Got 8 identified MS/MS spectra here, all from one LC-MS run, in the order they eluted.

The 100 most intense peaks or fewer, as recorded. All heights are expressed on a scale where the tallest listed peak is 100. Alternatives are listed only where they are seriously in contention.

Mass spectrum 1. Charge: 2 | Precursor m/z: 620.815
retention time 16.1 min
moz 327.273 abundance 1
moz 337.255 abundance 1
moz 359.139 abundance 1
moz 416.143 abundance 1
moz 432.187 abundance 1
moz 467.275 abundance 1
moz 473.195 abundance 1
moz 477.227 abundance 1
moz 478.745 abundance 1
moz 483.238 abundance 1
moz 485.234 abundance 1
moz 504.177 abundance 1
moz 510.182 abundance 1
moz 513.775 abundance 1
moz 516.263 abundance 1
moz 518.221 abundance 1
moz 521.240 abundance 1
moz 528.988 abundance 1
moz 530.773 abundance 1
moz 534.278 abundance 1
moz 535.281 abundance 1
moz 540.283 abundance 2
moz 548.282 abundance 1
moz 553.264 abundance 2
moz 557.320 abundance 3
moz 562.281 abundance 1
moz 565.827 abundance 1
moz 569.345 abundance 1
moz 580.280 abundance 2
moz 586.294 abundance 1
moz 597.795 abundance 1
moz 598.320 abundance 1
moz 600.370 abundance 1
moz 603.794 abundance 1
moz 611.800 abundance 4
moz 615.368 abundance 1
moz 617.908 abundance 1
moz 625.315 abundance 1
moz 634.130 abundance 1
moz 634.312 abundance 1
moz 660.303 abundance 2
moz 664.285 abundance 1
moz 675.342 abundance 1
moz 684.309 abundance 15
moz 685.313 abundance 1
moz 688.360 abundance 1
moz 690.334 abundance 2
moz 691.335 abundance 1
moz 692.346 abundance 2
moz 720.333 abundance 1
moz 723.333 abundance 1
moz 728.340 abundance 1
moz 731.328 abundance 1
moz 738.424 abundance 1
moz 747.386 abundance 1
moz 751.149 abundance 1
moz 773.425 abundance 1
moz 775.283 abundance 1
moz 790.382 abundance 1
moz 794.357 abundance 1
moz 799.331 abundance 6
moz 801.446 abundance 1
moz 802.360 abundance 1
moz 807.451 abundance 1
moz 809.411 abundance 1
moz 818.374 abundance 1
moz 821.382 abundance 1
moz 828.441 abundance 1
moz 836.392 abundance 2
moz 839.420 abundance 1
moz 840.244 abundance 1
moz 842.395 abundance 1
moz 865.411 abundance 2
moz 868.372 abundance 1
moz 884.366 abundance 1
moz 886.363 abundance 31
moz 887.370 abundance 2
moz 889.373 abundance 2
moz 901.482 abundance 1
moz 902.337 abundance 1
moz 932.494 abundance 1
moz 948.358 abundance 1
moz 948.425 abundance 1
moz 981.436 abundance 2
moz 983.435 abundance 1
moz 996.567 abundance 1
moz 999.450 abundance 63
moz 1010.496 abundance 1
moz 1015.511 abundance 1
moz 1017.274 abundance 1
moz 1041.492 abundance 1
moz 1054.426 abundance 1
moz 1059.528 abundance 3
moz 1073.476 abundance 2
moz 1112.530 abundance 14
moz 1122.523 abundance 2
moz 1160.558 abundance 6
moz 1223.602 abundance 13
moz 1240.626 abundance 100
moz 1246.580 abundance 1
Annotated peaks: 1240.626 prec, 999.450 y8, 886.363 y7, 684.309 y5, 1112.530 y9, 799.331 y6, 611.800 prec-H2O++, 1059.528 b9, 557.320 b5, 553.264 y4, 540.283 b5-NH3, 887.370 y7 13C, 981.436 y8-H2O, 337.255 b3-H2O, 868.372 y7-H2O, 685.313 y5 13C, 688.360 b6, 327.273 a3
Candidate sequences: {"KILSDMRSQY": "almost certain, 99%"}

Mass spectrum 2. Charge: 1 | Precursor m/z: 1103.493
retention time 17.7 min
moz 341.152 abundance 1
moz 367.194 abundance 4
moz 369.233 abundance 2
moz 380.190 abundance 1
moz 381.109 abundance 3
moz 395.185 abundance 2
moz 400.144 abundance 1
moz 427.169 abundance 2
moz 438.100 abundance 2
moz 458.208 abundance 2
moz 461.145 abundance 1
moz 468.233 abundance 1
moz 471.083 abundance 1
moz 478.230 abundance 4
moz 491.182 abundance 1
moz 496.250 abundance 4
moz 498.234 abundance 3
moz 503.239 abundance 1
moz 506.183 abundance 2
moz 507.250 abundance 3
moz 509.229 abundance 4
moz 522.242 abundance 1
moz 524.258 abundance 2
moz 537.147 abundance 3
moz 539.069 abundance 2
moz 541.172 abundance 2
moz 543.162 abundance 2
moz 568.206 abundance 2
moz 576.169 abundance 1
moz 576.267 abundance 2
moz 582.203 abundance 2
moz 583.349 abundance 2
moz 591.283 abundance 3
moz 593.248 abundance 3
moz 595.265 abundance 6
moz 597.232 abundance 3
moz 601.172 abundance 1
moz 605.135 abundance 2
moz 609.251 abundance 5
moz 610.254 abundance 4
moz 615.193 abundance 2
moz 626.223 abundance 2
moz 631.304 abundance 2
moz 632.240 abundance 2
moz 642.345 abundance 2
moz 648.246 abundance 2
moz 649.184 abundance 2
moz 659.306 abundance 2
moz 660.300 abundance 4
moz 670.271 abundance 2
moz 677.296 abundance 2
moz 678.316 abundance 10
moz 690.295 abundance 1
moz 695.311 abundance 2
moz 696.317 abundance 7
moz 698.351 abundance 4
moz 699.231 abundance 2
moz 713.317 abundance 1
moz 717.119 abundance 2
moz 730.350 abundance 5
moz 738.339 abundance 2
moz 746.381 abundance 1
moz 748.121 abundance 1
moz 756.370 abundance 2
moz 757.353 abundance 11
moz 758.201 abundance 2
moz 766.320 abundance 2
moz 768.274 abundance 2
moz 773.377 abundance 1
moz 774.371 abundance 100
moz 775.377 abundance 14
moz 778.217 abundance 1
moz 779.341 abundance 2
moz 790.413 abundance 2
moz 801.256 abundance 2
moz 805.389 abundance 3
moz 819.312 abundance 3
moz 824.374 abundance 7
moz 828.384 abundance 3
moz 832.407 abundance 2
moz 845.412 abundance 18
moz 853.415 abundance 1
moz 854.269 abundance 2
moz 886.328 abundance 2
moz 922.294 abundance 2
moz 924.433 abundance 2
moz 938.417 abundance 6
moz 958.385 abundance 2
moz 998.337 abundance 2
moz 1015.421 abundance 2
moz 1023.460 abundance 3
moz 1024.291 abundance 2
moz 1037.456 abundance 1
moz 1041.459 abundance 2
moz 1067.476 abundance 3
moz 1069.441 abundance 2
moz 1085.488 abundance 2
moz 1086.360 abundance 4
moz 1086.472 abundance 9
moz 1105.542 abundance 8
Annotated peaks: 774.371 y7, 845.412 y8, 775.377 y7 13C, 757.353 y7-NH3, 678.316 b7-H2O, 1086.472 prec-NH3, 696.317 b7, 824.374 b8, 938.417 b9, 595.265 b6, 660.300 y6-NH3, 509.229 y4, 367.194 int(PPAT), 828.384 y8-NH3, 756.370 y7-H2O, 395.185 int(EAPP), 1085.488 prec-H2O, 659.306 y6-H2O
Candidate sequences: {"EEAPPATQNF": "almost certain, 99%"}

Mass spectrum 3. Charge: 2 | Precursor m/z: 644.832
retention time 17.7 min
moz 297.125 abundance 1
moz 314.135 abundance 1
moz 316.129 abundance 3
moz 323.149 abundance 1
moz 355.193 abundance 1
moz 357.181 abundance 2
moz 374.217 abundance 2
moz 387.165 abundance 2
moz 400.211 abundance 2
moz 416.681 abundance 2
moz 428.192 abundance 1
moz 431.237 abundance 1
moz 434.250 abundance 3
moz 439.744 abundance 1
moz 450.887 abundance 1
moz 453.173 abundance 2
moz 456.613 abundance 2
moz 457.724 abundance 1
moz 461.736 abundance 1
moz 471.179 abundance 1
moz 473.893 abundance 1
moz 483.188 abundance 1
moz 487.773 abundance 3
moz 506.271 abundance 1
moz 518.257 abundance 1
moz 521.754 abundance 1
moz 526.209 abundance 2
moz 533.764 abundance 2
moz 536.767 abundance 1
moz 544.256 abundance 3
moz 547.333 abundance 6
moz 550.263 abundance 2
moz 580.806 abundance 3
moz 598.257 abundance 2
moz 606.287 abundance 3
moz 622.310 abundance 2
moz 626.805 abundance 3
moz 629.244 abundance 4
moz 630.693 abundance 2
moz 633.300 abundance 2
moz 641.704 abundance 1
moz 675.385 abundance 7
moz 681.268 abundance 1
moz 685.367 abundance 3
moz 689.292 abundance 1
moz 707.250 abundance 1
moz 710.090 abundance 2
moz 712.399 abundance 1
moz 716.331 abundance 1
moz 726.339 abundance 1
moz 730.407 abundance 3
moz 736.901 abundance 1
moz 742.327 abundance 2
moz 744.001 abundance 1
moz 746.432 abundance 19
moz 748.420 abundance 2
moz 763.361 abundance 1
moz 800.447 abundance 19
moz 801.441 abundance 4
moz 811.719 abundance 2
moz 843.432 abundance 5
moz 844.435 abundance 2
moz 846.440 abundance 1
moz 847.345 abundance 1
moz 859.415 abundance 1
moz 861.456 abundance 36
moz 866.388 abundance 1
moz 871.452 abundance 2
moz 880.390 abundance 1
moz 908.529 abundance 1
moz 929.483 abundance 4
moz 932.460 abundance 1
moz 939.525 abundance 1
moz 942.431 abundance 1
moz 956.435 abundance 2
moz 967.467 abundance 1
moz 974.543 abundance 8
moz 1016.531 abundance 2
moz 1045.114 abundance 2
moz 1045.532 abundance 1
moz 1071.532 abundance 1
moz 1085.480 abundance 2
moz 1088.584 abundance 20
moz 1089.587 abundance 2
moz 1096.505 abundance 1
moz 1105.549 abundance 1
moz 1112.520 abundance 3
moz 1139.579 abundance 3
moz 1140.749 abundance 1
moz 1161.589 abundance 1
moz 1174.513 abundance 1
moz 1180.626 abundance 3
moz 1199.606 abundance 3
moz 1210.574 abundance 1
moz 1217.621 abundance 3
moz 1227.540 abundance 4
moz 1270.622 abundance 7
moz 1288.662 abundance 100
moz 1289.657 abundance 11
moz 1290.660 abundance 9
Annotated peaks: 1288.662 prec, 861.456 y7, 1088.584 y9, 746.432 y6, 1289.657 prec 13C, 1290.660 prec 13C2, 974.543 y8, 675.385 y5, 547.333 y4, 843.432 y7-H2O, 1199.606 y10-H2O, 1217.621 y10, 434.250 y3, 487.773 y8++, 1089.587 y9 13C, 844.435 y7-H2O 13C, 526.209 b5-NH3, 742.327 b7, 431.237 y7++, 297.125 b3-H2O, 1071.532 y9-NH3
Candidate sequences: {"AENIDAQLKRM": "almost certain, 99%"}

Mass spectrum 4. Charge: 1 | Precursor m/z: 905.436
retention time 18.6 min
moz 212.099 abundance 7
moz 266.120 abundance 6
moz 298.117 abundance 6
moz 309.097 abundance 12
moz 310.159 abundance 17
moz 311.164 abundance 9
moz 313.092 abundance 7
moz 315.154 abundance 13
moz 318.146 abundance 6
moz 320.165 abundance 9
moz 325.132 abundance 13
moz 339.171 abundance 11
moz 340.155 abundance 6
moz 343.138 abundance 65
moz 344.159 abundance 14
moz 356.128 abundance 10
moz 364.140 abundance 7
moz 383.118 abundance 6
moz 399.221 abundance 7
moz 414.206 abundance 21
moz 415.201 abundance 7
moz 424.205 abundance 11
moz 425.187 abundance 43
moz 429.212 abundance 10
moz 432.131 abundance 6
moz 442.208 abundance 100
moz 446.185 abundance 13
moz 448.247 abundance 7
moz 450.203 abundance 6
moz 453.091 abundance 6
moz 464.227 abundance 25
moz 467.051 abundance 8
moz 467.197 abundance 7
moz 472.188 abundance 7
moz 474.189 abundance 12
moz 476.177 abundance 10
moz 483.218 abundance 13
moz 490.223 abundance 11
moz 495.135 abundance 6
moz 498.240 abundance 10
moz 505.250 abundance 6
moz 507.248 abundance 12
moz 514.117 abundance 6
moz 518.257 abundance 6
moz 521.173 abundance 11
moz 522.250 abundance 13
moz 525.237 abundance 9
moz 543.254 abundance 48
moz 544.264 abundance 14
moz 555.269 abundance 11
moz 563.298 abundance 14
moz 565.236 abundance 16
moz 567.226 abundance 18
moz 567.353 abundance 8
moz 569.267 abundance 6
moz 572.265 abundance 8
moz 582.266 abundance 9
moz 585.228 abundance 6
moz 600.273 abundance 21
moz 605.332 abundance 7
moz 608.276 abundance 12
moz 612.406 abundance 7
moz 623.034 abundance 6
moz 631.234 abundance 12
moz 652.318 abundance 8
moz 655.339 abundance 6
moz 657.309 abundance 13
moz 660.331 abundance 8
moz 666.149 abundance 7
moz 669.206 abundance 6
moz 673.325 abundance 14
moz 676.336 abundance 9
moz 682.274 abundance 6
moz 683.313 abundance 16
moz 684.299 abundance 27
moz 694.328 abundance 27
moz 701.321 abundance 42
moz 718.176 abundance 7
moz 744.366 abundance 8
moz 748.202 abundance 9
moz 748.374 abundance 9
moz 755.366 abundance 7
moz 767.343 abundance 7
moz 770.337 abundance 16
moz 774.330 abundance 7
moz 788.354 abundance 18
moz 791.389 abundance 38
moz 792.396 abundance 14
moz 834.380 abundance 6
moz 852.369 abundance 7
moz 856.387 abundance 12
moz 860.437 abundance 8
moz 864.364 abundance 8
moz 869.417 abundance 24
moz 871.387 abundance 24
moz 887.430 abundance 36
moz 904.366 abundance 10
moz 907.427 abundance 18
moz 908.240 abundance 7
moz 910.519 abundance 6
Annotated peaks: 442.208 b4, 343.138 b3, 543.254 b5, 425.187 b4-NH3, 701.321 b7, 791.389 y8, 887.430 prec-H2O, 684.299 b7-NH3, 694.328 y7, 464.227 y5, 600.273 b6, 414.206 a4, 788.354 b8, 770.337 b8-H2O, 683.313 b7-H2O, 673.325 a7, 544.264 b5 13C, 563.298 y6, 792.396 y8 13C, 429.212 int(PMVT), 525.237 b5-H2O, 582.266 b6-H2O, 676.336 y7-H2O, 212.099 b2
Candidate sequences: {"NPMVTGTSV": "almost certain, 99%"}

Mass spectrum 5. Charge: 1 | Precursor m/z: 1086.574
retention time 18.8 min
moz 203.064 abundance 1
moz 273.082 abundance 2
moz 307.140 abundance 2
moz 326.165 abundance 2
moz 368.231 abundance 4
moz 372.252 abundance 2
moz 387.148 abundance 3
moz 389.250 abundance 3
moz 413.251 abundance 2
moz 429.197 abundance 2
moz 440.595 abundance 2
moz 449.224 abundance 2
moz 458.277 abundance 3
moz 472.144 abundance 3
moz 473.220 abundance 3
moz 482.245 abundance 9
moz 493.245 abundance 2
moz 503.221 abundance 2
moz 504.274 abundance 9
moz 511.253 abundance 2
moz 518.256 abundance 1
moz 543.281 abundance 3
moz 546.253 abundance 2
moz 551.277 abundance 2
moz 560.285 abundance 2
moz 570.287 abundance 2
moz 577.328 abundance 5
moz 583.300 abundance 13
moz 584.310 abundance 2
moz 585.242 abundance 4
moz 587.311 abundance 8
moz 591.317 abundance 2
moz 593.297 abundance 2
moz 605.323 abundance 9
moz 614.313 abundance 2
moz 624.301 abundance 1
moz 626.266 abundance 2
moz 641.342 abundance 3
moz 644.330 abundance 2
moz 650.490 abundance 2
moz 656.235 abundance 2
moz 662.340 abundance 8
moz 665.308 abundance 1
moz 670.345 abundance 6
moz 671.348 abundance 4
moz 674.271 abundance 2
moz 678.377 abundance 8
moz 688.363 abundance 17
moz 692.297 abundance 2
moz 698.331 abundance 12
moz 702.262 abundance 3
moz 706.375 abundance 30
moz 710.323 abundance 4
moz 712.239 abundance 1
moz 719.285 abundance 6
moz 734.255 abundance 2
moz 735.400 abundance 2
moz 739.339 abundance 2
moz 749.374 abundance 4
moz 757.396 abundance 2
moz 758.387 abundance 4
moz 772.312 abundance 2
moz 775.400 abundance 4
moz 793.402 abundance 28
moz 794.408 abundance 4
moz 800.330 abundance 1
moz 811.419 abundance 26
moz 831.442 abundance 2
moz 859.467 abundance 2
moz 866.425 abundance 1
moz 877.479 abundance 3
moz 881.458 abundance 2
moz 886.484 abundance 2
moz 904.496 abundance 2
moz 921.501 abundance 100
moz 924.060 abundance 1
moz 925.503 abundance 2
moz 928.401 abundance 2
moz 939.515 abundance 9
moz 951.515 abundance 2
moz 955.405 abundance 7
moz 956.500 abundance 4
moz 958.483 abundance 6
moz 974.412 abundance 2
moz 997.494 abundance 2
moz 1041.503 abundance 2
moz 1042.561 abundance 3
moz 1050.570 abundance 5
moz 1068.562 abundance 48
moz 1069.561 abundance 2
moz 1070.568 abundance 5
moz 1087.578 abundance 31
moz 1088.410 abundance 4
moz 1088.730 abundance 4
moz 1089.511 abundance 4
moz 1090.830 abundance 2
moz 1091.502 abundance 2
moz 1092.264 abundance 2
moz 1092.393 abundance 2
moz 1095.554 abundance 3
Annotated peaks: 921.501 b8, 1068.562 prec-H2O, 706.375 b6, 793.402 b7, 811.419 y7, 688.363 b6-H2O, 583.300 y5, 698.331 y6, 482.245 y4, 504.274 b4, 605.323 b5, 587.311 b5-H2O, 678.377 a6, 958.483 y8, 577.328 a5, 794.408 b7 13C, 775.400 b7-H2O, 389.250 b3, 584.310 y5 13C, 904.496 b8-NH3, 1069.561 prec-H2O 13C
Candidate sequences: {"KFIDTTSKF": "almost certain, 99%"}

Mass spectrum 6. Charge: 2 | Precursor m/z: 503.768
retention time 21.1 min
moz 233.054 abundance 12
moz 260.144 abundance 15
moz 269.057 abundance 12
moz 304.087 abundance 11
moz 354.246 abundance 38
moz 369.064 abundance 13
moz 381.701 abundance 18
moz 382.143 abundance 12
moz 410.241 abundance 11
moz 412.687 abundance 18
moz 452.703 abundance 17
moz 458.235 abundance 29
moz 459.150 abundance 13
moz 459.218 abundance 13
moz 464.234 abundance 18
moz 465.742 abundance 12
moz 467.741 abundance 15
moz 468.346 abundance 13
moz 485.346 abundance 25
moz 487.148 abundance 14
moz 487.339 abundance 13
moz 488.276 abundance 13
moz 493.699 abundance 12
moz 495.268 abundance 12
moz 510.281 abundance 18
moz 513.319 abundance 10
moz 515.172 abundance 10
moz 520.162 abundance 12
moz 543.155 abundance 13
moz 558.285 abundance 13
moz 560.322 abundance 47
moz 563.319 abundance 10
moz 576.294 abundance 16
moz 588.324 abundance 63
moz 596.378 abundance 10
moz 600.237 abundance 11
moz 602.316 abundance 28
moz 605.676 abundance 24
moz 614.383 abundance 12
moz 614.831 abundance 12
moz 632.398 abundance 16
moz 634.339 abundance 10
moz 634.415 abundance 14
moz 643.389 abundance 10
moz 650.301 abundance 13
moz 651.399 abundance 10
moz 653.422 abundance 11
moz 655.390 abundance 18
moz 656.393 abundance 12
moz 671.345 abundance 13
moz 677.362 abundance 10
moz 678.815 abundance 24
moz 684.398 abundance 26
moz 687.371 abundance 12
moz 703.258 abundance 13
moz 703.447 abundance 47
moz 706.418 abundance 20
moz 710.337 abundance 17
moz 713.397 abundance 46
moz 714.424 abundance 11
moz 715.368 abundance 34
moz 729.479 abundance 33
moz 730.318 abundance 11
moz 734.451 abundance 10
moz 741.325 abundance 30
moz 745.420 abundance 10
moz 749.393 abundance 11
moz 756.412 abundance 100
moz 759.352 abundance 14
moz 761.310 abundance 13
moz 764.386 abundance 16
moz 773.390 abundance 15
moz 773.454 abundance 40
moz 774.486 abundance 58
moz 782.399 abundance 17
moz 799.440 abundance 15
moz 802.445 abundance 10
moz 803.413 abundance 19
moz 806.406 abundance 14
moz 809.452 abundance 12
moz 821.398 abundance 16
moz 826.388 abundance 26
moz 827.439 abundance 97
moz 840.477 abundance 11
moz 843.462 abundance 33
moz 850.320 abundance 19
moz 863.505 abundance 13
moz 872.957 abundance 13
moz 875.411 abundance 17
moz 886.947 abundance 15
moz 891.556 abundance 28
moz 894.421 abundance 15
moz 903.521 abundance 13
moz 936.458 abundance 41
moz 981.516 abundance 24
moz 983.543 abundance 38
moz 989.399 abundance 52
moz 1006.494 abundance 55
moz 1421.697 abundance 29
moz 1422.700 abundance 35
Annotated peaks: 774.486 y7, 703.447 y6, 485.346 y4, 875.411 b8, 632.398 y5, 903.521 y8, 495.268 prec-NH3++, 233.054 b2, 730.318 b7-NH3, 304.087 b3
Candidate sequences: {"CEAAFPKKL": "highly likely, 90%"}

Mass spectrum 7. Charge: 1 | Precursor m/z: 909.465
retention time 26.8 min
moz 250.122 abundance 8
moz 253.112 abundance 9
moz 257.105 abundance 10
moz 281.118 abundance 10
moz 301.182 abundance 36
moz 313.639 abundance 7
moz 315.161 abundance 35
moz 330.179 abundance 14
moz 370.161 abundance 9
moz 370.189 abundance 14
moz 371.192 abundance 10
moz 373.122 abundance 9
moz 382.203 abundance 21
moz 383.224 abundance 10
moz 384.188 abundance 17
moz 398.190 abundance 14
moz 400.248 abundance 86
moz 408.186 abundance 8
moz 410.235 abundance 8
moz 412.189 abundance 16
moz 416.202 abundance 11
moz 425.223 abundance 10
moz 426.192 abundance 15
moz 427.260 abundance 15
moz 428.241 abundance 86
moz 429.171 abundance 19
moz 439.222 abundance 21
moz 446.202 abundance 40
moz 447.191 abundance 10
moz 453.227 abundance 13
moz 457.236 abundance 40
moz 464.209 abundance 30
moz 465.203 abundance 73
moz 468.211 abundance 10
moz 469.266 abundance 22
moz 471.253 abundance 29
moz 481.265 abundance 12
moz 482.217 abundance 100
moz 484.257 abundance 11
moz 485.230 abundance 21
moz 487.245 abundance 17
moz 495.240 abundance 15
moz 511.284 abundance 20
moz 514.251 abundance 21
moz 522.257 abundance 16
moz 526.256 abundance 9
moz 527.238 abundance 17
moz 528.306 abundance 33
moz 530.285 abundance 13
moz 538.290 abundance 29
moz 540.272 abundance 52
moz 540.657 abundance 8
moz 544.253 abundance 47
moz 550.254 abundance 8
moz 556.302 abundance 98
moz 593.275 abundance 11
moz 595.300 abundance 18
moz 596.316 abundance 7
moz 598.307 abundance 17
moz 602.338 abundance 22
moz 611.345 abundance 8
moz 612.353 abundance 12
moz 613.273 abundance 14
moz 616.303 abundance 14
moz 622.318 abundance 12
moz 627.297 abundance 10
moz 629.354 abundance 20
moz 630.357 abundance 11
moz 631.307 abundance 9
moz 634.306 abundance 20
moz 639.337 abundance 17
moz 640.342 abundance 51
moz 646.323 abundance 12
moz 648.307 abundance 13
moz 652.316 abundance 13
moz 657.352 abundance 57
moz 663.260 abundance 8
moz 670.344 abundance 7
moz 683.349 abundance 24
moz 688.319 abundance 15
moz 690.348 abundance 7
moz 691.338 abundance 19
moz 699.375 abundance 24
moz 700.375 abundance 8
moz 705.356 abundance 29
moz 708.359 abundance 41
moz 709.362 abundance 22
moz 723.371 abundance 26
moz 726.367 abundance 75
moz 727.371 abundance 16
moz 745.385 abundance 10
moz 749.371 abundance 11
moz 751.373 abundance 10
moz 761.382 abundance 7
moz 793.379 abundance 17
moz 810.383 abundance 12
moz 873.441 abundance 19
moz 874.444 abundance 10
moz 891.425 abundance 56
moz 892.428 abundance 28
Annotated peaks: 482.217 y4, 556.302 b6, 428.241 b5, 400.248 a5, 726.367 b8-H2O, 465.203 y4-NH3, 657.352 b7, 891.425 prec-H2O, 315.161 b4, 528.306 a6, 464.209 y4-H2O, 705.356 y7-H2O, 538.290 b6-H2O, 892.428 prec-H2O 13C, 723.371 y7, 629.354 a7, 634.306 y6-H2O, 595.300 y5, 793.379 y8-NH3, 639.337 b7-H2O, 727.371 b8-H2O 13C, 652.316 y6, 810.383 y8, 630.357 a7 13C, 253.112 y2, 410.235 b5-H2O
Candidate sequences: {"VSAGIQTSF": "almost certain, 99%"}

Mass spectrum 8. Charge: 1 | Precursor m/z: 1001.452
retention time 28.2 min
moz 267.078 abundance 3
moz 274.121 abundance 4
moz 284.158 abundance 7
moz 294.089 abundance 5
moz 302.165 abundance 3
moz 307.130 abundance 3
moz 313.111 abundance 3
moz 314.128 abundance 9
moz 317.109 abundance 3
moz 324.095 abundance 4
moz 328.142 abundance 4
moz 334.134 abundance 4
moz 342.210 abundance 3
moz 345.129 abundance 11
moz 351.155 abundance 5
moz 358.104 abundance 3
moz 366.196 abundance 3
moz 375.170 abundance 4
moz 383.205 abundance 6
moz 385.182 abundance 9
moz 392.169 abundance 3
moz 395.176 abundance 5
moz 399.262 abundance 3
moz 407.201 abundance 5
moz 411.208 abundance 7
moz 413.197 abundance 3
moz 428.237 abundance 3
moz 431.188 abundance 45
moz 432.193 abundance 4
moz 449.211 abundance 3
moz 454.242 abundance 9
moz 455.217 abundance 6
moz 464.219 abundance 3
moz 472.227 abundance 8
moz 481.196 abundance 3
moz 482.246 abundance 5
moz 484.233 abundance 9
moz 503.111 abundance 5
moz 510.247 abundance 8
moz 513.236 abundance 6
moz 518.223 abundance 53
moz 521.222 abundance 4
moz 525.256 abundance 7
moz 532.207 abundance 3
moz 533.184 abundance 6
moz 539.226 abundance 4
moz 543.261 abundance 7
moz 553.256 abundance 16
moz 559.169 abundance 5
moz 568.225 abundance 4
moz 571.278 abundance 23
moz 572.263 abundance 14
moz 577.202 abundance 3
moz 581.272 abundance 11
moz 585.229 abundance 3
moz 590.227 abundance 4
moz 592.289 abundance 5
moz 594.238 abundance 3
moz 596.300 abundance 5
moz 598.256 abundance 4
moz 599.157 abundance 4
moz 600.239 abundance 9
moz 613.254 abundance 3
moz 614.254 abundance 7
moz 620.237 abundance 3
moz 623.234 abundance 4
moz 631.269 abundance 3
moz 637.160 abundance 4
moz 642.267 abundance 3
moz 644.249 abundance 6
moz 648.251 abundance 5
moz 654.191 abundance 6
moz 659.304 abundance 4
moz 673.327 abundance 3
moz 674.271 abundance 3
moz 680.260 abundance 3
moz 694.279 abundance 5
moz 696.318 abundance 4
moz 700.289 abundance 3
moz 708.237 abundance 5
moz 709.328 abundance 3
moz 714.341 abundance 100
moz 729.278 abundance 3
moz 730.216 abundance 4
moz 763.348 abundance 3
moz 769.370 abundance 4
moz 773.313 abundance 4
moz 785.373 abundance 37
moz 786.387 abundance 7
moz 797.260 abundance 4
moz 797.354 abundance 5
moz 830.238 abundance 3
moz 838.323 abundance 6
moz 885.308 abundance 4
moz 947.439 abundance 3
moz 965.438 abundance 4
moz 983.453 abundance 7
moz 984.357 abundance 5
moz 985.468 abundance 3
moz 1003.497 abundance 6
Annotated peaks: 714.341 y6, 518.223 y4, 431.188 y3, 785.373 y7, 571.278 b6, 553.256 b6-H2O, 385.182 b4, 484.233 b5, 314.128 int(SPE), 510.247 int(PVSPE), 786.387 y7 13C, 983.453 prec-H2O, 284.158 int(PVS), 797.354 b8, 432.193 y3 13C, 334.134 y2, 696.318 y6-H2O, 769.370 a8, 413.197 int(VSPE)
Candidate sequences: {"SEAPVSPEW": "almost certain, 99%"}

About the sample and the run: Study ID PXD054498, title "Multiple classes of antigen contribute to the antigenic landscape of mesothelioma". The sample analysed here came from Homo sapiens. Enzyme field: none; sample not digested. Spectra from Bruker Daltonics timsTOF series.